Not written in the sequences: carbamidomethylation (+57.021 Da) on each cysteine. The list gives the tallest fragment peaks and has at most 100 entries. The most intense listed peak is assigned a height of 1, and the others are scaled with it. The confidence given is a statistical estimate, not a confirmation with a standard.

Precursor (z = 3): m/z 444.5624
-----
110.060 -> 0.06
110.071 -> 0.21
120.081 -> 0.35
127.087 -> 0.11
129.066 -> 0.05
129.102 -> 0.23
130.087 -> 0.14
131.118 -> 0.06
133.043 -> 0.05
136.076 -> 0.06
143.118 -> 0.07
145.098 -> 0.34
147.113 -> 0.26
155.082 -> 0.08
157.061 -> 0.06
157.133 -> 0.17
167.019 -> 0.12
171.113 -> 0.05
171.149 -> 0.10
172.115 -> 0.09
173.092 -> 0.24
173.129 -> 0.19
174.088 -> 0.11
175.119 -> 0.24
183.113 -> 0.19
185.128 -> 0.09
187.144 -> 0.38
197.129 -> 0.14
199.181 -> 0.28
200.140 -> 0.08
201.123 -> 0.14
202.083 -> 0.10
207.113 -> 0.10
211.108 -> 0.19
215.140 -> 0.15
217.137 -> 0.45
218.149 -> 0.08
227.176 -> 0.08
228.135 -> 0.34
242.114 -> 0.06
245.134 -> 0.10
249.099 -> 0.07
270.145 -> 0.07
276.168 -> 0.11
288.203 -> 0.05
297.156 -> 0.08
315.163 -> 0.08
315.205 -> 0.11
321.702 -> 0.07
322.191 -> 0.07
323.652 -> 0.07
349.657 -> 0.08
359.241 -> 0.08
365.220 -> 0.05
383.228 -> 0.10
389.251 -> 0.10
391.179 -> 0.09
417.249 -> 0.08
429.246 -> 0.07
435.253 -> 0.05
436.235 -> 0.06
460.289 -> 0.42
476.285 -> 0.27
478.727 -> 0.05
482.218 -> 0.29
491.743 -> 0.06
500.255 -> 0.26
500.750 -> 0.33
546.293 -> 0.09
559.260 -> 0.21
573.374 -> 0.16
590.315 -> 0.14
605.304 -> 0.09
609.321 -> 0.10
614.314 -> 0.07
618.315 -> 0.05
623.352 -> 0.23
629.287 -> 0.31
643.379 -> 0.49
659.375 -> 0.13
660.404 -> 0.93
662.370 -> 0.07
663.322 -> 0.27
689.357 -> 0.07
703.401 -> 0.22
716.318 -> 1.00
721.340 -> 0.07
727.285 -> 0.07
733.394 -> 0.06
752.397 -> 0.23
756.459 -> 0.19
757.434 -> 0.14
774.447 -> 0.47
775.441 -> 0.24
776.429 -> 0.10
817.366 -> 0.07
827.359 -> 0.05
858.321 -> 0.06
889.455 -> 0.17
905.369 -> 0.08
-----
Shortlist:
1) NSIQHEFSLTR	99%
Mods: none
Formula: C57H90N18O19
Calculated mass: 1330.6630 Da
Explained intensity: 18%
Backbone bonds with an ion: 10 of 10
Protein: Thy-1 membrane glycoprotein (Thy1, P01831)
Location: 47-57
Taxon: Mus musculus
Termini: one end was not made by the enzyme
Order not shown by the fragments: none
Peak assignments: 175.119 y1; 276.168 y2; 389.251 y3; 476.285 y4; 623.352 y5; 752.397 y6; 889.455 y7; 609.321 y10++; 202.083 b2; 315.163 b3; 500.255 y8-H2O++; 500.750 y8-NH3++; 297.156 b3-H2O; 174.088 a2; 110.071 immonium H; 120.081 immonium F

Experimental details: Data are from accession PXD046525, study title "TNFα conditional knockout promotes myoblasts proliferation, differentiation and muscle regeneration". Material from Mus musculus was analysed. Recorded for this sample: material: primary myoblasts; genotype: floxed control (Tnf flox); time: 2 days differentiation; extract: nuclear protein fraction. The proteins were cleaved with trypsin. Instrument used: Orbitrap Exploris 480. Fragmentation used: HCD.